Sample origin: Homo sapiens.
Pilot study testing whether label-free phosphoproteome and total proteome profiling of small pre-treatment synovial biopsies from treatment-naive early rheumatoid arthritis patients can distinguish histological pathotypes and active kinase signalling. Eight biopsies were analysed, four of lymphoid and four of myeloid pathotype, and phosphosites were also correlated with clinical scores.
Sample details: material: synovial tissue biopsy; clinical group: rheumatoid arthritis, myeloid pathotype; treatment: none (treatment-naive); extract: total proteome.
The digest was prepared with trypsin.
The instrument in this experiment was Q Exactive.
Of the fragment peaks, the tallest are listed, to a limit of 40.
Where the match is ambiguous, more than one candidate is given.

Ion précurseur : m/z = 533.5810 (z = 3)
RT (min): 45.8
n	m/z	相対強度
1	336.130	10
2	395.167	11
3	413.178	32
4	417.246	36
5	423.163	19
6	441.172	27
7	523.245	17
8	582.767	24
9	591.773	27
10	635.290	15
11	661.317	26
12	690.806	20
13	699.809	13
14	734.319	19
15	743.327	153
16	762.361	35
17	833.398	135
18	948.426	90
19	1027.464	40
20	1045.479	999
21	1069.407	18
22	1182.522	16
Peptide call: LSESHPDATEDLQ(+0.98)R
Chance of being right: 0.98
Not ruled out: none
Modified residues: deamidation on Q13; Error: -0.5 ppm; Explained intensity: 94%; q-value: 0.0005; Measured neutral mass: 1597.721 Da; Stretches of unproven order: E10-D11, L12-R14
Ion assignments:
1045.479	y9
743.327	y13++
833.398	y7
948.426	y8
1027.464	y9-H2O
417.246	y3
762.361	y6
441.172	internal SESH
591.773	y10++
661.317	y5
582.767	y10-H2O++
690.806	y12-H2O++
734.319	y13-H2O++
523.245	y9++
635.290	y11++
699.809	y12++